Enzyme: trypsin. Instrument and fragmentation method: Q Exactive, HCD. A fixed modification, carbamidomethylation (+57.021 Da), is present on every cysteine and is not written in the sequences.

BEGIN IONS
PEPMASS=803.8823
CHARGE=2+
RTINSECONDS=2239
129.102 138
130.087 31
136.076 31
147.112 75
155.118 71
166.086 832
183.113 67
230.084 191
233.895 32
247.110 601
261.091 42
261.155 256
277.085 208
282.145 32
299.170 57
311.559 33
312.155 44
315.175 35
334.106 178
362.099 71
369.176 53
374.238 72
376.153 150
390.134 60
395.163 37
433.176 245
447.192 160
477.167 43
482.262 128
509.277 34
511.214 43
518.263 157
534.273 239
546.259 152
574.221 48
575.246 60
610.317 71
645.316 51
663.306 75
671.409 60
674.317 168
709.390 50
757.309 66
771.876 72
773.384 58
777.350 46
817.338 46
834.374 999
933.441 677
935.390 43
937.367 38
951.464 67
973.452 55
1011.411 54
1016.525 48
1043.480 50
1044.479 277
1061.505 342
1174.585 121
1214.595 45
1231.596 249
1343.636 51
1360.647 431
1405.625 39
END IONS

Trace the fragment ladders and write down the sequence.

The precursor appears at m/z 803.8823 with charge 2+; its neutral mass is 1605.750 Da.

y ions: C-terminus first, starting mass water plus a proton (19.018):
y1 147.112: +128.094 = K
y2 261.155: +114.043 = N
y3 374.238: +113.083 = L/I
y4 534.273: +160.035 = C(+57.02)
y5 663.306: +129.033 = E
y6 777.350: +114.044 = N
y7 834.374: +57.024 = G
y8 933.441: +99.067 = V
y9 1061.505: +128.064 = Q
y10 1174.585: +113.080 = L/I
y11 1231.596: +57.011 = G
y12 1360.647: +129.051 = E
MH+ exceeds the last y ion by 246.11, corresponding to a gap that may be M(+15.99) + V (this step gives no order)

b ions in order from the N-terminus, measured from a proton (1.007):
b2 247.110: +246.103 = a gap that may be M(+15.99) + V (this step gives no order)
b3 376.153: +129.043 = E
b4 433.176: +57.023 = G
b5 546.259: +113.083 = L/I
b6 674.317: +128.058 = Q
b7 773.384: +99.067 = V

What the steps support is <gap 246.103>EGLQVGNECLNK; they leave the rest open. Leu and Ile weigh the same, so both are written L.

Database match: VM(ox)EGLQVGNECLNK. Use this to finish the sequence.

- VM(ox): calculated 246.104, observed 246.103
The whole peptide comes to 1605.749 Da, against 1605.750 measured.

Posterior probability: 0.99
Peak annotations:
129.102	y1-H2O
130.087	y1-NH3
147.112	y1
183.113	b2-CH4SO
247.110	b2
261.155	y2
277.085	M(ox)E internal
299.170	GLQ internal
312.155	b3-CH4SO
334.106	M(ox)EG internal
369.176	b4-CH4SO
374.238	y3
376.153	b3
433.176	b4
447.192	M(ox)EGL internal
482.262	b5-CH4SO
518.263	a5
534.273	y4
546.259	b5
610.317	b6-CH4SO
663.306	y5
674.317	b6
709.390	b7-CH4SO
771.876	p-CH4SO++
773.384	b7
777.350	y6
834.374	y7
933.441	y8
1043.480	y9-H2O
1044.479	y9-NH3
1061.505	y9
1174.585	y10
1231.596	y11
1360.647	y12